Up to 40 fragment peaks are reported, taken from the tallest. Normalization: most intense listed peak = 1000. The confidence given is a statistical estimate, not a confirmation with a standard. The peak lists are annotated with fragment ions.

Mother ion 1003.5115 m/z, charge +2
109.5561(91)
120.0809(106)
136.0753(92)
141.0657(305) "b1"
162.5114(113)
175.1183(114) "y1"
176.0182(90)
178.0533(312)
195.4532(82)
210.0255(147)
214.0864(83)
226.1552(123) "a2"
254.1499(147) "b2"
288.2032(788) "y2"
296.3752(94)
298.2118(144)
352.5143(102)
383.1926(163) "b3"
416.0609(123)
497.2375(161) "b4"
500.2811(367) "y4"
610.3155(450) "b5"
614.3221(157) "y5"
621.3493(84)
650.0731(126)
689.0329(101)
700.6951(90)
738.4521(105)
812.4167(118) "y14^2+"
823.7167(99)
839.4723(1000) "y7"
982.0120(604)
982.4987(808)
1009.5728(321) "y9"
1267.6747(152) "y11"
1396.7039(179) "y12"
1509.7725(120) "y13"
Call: (carb)-PLENLEEEGLPKNPDLR [almost certain, 99%]
PTMs: carbamylation on the N-terminus; Molecular formula: C86H140N24O31; Mass error: -1.6 ppm; Matched intensity: 56%; Cleavages seen: 12 of 16; Neutral mass: 2005.008 Da

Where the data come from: Sample species: Homo sapiens. The sample: material: UPS1 protein standard spike-in; dose: 100 fmol UPS1; method: Q Exactive shotgun LC-MS/MS. Proteolysis was carried out with trypsin. Precursors were fragmented using HCD.